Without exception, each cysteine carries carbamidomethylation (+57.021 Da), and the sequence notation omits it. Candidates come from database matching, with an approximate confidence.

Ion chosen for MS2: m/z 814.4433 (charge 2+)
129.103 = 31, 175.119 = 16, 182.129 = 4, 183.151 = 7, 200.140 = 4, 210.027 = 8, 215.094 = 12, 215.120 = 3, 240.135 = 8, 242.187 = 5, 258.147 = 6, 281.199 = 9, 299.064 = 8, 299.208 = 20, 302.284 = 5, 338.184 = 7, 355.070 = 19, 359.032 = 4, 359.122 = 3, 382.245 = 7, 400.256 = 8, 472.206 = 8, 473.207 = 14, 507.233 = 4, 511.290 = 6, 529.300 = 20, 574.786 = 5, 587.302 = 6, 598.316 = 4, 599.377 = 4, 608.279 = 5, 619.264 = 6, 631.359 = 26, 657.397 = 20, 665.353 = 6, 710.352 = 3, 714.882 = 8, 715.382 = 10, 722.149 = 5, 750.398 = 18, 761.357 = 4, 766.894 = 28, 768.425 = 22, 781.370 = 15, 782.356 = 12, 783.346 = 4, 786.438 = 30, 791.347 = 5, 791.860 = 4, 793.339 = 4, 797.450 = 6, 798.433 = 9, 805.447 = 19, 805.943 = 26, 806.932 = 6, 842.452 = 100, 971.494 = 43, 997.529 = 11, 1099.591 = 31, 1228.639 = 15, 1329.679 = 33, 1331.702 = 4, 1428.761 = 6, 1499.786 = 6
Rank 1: KAVTEKEPNPPVYR
Estimated probability: 0.99
Runners-up: none in contention
Precursor mass error: -0.6 ppm
Explained intensity: 67%
Cleavages seen: 10 of 13
Protein match: Ribosomal protein L18 (Esi_0321_0011, D8LL36)
Species: Ectocarpus siliculosus
Observed mass: 1626.872 Da
Order not fixed by the main ion series: P8-N9, P10-V12
Assignments:
129.103 = 31 none, 175.119 = 16 y1, 182.129 = 4 b2-H2O, 183.151 = 7 none, 200.140 = 4 b2, 210.027 = 8 none, 215.094 = 12 none, 215.120 = 3 none, 240.135 = 8 int. EK-H2O, 242.187 = 5 none, 258.147 = 6 int. EK, 281.199 = 9 b3-H2O, 299.064 = 8 none, 299.208 = 20 b3, 302.284 = 5 none, 338.184 = 7 y2, 355.070 = 19 none, 359.032 = 4 none, 359.122 = 3 none, 382.245 = 7 b4-H2O, 400.256 = 8 b4, 472.206 = 8 none, 473.207 = 14 none, 507.233 = 4 none, 511.290 = 6 b5-H2O, 529.300 = 20 b5, 574.786 = 5 none, 587.302 = 6 none, 598.316 = 4 none, 599.377 = 4 none, 608.279 = 5 none, 619.264 = 6 none, 631.359 = 26 y5, 657.397 = 20 b6, 665.353 = 6 y11++, 710.352 = 3 none, 714.882 = 8 y12++, 715.382 = 10 y12++ M+1, 722.149 = 5 none, 750.398 = 18 y13++, 761.357 = 4 none, 766.894 = 28 none, 768.425 = 22 b7-H2O, 781.370 = 15 none, 782.356 = 12 none, 783.346 = 4 none, 786.438 = 30 b7, 791.347 = 5 none, 791.860 = 4 none, 793.339 = 4 none, 797.450 = 6 none, 798.433 = 9 none, 805.447 = 19 p-H2O++, 805.943 = 26 p-NH3++, 806.932 = 6 none, 842.452 = 100 y7, 971.494 = 43 y8, 997.529 = 11 b9, 1099.591 = 31 y9, 1228.639 = 15 y10, 1329.679 = 33 y11, 1331.702 = 4 none, 1428.761 = 6 y12, 1499.786 = 6 y13

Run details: The sample was obtained from Ectocarpus siliculosus. The sample: strain: Ec32; material: histones from isolated nuclei; extract: acid-extracted histones, SDS-PAGE gel band, protease digest. Digest: trypsin. The mass spectrometer used was Q Exactive HF-X, with HCD as the fragmentation method.